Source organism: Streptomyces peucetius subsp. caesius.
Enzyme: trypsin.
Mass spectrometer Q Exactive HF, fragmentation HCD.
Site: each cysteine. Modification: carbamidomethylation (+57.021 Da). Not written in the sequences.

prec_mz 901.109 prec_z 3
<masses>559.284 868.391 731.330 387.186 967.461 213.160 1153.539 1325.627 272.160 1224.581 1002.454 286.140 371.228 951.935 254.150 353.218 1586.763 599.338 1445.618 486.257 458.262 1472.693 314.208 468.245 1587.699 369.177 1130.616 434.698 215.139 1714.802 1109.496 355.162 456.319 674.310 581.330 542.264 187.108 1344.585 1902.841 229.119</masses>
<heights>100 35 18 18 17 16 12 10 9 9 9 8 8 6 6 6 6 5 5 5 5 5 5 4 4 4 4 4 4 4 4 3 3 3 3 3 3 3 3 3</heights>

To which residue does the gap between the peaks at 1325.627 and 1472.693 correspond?
Subtraction gives 147.066, which matches the residue mass of phenylalanine (F) (147.068).

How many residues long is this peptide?
A total of 25 residues.

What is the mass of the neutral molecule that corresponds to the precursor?
Result 2700.305 Da; calc: (m/z − 1.00728) × 3.

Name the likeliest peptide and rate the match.
VLTGLDVTGMQNFTAWVHGDPSAER
Est. probability: 0.99
Also possible: none found

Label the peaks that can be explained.
b2 = 213.160; internal-LT = 215.139; internal-LD = 229.119; internal-LTG-H2O = 254.150; internal-LTG = 272.160; internal-GLD = 286.140; b3 = 314.208; b4-H2O = 353.218; b4 = 371.228; internal-TGLD = 387.186; y8^2+ = 434.698; y5-NH3 = 542.264; y5 = 559.284; b6-H2O = 581.330; b6 = 599.338; y6 = 674.310; y7 = 731.330; y8 = 868.391; y17^2+ = 951.935; y9 = 967.461; y18^2+ = 1002.454; y20^2+ = 1109.496; y10 = 1153.539; y11 = 1224.581; y12 = 1325.627; y13 = 1472.693; y15 = 1714.802; y17 = 1902.841

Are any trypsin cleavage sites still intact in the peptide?
None were missed.

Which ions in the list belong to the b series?
b2, b3, b4 and b6.

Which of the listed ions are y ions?
y5, y6, y7, y8, y9, y10, y11, y12, y13, y15, y17, y18 and y20.